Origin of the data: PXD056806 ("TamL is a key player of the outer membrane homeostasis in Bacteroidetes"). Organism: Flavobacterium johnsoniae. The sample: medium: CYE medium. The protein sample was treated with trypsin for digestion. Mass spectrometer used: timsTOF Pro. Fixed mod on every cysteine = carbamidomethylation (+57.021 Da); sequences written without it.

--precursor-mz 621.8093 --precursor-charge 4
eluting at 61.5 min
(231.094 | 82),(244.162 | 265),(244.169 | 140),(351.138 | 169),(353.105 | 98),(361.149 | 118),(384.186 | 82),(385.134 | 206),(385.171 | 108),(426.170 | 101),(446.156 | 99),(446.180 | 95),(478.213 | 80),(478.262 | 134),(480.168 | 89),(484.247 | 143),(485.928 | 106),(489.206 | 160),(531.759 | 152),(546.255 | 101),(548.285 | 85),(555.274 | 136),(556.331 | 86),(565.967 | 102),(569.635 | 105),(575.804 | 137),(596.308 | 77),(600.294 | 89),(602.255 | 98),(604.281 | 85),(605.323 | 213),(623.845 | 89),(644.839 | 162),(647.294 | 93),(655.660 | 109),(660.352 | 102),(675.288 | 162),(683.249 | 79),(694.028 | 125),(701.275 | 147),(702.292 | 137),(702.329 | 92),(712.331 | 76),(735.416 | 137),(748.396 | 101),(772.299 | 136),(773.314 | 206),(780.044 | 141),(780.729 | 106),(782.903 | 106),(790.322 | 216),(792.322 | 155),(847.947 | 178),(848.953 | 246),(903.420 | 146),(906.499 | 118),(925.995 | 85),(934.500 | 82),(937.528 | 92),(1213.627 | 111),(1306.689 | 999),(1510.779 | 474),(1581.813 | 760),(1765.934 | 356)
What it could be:
1. GAGSDTETALAGFPHHSINTYLPK (prob. 90%)
Mods: none; Molecular formula: C110H166N30O36; Precursor error: -0.0 ppm; Explained intensity: 45%; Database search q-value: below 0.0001; Protein: DNA mismatch repair protein MutS (mutS, A5FJ63); Observed mass: 2483.208 Da
Fragment ions:
244.169,y2 +PK
735.416,y6
605.323,y10++
1306.689,y11 +P
1510.779,y13 +GF
1581.813,y14 +A
847.947,y15++ +L
1765.934,y16 +A
790.322,b9
903.420,b10 +L
546.255,b17+++
780.044,b23+++
596.308,y10-H2O++
644.839,y11-H2O++
782.903,y14-NH3++
701.275,b8-H2O
772.299,b9-H2O